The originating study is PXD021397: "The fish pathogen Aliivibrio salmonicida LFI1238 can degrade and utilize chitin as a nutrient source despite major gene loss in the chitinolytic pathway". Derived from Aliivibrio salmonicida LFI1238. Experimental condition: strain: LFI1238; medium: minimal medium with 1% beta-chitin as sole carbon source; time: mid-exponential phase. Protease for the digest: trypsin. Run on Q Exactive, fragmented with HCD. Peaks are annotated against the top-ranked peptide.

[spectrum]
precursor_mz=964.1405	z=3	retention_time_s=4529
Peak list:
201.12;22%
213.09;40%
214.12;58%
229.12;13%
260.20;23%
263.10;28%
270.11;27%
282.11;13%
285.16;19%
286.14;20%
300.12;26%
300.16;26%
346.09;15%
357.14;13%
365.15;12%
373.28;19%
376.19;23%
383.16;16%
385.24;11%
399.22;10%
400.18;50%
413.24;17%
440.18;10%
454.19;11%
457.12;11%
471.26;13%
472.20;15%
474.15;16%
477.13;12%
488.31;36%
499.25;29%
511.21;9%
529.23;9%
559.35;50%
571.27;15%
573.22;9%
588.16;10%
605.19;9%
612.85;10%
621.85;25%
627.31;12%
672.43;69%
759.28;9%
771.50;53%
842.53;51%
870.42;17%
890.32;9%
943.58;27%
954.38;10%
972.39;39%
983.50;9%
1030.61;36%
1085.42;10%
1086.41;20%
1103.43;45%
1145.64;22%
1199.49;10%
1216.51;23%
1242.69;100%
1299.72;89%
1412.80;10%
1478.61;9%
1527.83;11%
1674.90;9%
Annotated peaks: 201.12 int DL-CO; 213.09 int PD; 214.12 b2; 229.12 int DL; 260.20 y2; 263.10 int FD; 270.11 int GPD; 282.11 int PDS-H2O; 285.16 b3; 286.14 int VAD; 300.12 int PDS; 300.16 int LAD; 346.09 int DDD; 357.14 int GPDS; 373.28 y3; 376.19 int IFD; 383.16 b4-NH3; 385.24 int TAVL; 399.22 int VLAD; 400.18 b4; 413.24 int LADI; 471.26 a5; 472.20 int PDSTA; 474.15 int QDDD; 477.13 int DDDM; 488.31 y4; 499.25 b5; 559.35 y5; 571.27 int PDSTAV; 612.85 y12-H2O^2; 621.85 y12^2; 627.31 b6; 672.43 y6; 771.50 y7; 842.53 y8; 943.58 y9; 954.38 b9-H2O; 972.39 b9; 1030.61 y10; 1085.42 b10-H2O; 1086.41 b10-NH3; 1103.43 b10; 1145.64 y11; 1199.49 b11-NH3; 1216.51 b11; 1242.69 y12; 1299.72 y13; 1412.80 y14; 1478.61 b13; 1527.83 y15; 1674.90 y16
Proposed peptide: NVADVQDDDMIFDLGPDSTAVLADIIK
Certainty: secure
PTMs: none | Precursor error: +1.5 ppm | Bond coverage: 22 of 26 | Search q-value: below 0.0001 | Protein: Phosphoglycerate kinase (pgk, B6EMW2) | Protein positions: 273-299 | Precursor neutral mass: 2889.400 Da